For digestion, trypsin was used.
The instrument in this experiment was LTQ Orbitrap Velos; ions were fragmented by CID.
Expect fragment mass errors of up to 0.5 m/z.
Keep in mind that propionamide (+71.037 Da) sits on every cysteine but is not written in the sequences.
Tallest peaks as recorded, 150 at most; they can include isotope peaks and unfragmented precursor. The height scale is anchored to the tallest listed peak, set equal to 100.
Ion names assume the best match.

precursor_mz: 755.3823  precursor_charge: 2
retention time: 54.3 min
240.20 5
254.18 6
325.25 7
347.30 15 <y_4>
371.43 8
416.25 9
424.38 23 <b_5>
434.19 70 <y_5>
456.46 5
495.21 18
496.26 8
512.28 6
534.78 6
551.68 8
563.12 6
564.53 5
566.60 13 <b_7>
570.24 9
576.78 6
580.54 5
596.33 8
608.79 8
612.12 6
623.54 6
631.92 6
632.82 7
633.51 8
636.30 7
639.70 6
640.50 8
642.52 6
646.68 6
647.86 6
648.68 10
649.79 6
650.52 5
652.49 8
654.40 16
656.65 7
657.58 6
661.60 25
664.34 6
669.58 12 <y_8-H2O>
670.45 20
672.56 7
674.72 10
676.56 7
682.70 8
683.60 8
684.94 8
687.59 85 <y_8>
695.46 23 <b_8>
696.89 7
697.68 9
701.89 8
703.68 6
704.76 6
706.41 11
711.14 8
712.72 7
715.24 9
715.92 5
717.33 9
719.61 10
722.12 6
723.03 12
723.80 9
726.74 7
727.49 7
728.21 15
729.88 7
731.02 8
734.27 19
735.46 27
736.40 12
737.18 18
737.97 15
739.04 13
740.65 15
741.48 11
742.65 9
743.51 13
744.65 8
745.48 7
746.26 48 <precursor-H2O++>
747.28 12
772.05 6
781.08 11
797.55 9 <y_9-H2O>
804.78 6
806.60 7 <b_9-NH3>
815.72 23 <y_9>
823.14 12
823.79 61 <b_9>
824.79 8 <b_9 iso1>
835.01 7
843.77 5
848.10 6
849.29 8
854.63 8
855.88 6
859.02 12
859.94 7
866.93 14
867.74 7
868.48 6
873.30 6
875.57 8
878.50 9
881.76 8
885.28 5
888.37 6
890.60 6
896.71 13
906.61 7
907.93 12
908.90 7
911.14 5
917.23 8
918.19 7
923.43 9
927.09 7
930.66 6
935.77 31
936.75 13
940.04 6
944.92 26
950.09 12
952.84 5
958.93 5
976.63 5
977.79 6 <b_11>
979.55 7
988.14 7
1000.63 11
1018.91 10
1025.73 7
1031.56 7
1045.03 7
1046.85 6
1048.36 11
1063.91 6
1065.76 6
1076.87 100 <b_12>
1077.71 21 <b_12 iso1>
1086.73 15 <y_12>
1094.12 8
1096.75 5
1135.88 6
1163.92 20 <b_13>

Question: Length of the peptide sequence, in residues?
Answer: Residue count: 17.

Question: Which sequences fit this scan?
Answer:
1. AVPGVAAEQPGVSPSGS (99%)

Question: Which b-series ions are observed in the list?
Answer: b5, b7, b8, b9, b11, b12 and b13.

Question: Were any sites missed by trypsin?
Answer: None were missed.